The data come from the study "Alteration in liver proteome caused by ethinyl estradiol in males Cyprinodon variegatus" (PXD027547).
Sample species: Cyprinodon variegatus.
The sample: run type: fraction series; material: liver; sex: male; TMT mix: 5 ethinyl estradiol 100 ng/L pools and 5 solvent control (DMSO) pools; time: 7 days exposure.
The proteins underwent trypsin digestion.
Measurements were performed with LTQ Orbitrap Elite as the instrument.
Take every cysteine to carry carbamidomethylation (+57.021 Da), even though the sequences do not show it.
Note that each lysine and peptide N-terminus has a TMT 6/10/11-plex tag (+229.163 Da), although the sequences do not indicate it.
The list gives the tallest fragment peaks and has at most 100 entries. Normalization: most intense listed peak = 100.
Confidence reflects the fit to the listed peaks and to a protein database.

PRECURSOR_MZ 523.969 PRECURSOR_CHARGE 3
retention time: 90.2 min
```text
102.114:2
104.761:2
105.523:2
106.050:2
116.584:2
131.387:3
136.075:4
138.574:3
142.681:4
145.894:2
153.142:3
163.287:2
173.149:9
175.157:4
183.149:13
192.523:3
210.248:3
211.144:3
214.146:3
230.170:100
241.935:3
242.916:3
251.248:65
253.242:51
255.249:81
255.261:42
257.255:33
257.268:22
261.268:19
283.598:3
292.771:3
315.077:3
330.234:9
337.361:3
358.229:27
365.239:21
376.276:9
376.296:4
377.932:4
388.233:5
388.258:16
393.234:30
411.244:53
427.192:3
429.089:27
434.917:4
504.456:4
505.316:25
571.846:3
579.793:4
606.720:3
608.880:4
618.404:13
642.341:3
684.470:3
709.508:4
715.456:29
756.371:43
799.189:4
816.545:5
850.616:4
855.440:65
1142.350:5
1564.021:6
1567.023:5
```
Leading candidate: QPGEDVPIEK (prob. 99%)
Modified residues: only the fixed ones
Molecular formula: C64[13C]8H118N14[15N]2O22
Calculated mass: 1568.8816 Da
Bonds covered: 6 of 9
Order not shown by the fragments: P2-D5
What each peak is:
376.276,y1 +K
505.316,y2 +E
618.404,y3 +I
715.456,y4 +P
358.229,b1 +Q
756.371,b5
855.440,b6 +V
330.234,a1
230.170,tag ion